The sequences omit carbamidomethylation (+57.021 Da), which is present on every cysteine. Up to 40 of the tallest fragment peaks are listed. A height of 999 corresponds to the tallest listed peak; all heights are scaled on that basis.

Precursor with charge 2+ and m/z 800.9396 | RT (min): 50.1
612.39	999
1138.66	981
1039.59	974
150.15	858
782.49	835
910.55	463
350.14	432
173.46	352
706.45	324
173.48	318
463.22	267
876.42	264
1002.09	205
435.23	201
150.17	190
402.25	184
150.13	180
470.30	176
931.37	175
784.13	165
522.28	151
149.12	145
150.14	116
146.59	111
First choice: YDAIVEQGIPILNR
P(correct): 99%
Chemical formula: C72H117N19O22
Calculated monoisotopic mass: 1599.8621 Da
Precursor mass error: +1.6 ppm
Intensity explained: 62%
Protein match: GTP cyclohydrolase II (urg1, B6K7J7)
Position in protein: 388-401
Species: Schizosaccharomyces japonicus
Residues the ladder does not order: Y1-A3, P10-I11, L12-R14
Ion assignments: y3 = 402.25; y5 = 612.39; y7 = 782.49; y8 = 910.55; y9 = 1039.59; y10 = 1138.66; b3 = 350.14; b4 = 463.22; b8 = 876.42; a4 = 435.23

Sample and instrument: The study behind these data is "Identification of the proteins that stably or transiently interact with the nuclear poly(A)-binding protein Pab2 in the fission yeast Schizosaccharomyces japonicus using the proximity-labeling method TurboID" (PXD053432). The sample analysed here came from Schizosaccharomyces japonicus. The sample: material: vegetative cells; genotype: Pab2-TurboID fusion; treatment: bait: Pab2-TurboID proximity labeling; extract: streptavidin enrichment of biotinylated proteins. The proteins had been digested by trypsin. MS2 spectra: HCD, acquired on Orbitrap Fusion.